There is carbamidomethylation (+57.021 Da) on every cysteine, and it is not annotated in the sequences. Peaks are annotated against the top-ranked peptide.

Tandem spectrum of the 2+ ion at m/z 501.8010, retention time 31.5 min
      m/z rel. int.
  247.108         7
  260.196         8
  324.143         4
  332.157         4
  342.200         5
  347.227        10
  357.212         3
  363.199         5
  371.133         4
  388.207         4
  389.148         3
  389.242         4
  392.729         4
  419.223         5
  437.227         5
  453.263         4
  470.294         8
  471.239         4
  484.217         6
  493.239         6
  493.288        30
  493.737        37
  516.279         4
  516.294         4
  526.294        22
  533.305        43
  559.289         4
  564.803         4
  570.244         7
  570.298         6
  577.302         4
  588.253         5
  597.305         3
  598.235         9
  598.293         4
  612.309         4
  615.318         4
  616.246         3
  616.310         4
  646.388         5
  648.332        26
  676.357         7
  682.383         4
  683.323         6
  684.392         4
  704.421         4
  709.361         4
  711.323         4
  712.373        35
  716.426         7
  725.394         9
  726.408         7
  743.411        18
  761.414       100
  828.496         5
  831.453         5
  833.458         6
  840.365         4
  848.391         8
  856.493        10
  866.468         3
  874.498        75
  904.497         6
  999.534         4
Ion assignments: 260.196 y2 +LK | 347.227 y3 +S | 533.305 y4 +W | 648.332 y5 +D | 761.414 y6 +L | 874.498 y7 +L | 470.294 b4 | 743.411 b6 +WS | 856.493 b7 +L | 516.279 y4-NH3 | 453.263 b4-NH3 | 725.394 b6-H2O | 363.199 b6-H2O²⁺ | 828.496 a7 | 493.288 prec-NH3²⁺ | 342.200 int(LLD)
First choice: KLLDWSLK (0.99)
Molecular formula: C48H79N11O12; Monoisotopic mass: 1001.5910 Da; Precursor error: -3.5 ppm; Cleavages seen: 7 of 7; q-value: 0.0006; Observed mass: 1001.587 Da

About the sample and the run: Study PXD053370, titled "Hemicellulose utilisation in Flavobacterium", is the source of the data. The sample is from Flavobacterium sp. F52. Recorded for this sample: strain: DSM2064 (UW101); material: whole cells; medium: minimal A medium with glucose. The digest was prepared with trypsin. MS/MS acquired on Orbitrap Fusion.